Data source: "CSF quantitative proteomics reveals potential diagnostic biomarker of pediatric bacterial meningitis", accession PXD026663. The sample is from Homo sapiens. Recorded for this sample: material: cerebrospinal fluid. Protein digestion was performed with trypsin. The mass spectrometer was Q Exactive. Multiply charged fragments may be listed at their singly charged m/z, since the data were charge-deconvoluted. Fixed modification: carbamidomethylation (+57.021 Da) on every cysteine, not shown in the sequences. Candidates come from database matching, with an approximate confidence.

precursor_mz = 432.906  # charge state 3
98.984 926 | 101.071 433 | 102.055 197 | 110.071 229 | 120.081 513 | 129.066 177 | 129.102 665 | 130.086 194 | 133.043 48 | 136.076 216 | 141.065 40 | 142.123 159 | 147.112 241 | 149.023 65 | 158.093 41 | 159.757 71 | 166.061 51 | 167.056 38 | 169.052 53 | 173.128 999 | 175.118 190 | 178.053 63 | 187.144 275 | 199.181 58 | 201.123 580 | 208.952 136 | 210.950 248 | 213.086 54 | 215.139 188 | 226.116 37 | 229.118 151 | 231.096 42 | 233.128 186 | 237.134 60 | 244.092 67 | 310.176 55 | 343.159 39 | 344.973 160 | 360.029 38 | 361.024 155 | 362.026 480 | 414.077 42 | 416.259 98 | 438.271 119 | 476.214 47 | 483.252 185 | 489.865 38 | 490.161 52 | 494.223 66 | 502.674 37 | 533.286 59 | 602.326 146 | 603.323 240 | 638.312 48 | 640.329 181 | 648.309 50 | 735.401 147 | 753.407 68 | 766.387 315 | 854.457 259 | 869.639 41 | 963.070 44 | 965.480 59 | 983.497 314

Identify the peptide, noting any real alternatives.
ITVETLSDKYK 99%

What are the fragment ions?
[(102.055, "immonium E"), (129.102, "y1-H2O"), (130.086, "y1-NH3"), (136.076, "immonium Y"), (147.112, "y1"), (187.144, "a2"), (215.139, "b2"), (310.176, "y2"), (438.271, "y3"), (483.252, "y8-H2O++"), (494.223, "internal-SDKY"), (640.329, "y5"), (735.401, "y6-H2O"), (753.407, "y6"), (854.457, "y7"), (965.480, "y8-H2O"), (983.497, "y8")]

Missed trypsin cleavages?
The number of missed sites is 1: after K9.

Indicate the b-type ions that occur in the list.
b2.

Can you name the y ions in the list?
y1, y2, y3, y5, y6, y7 and y8.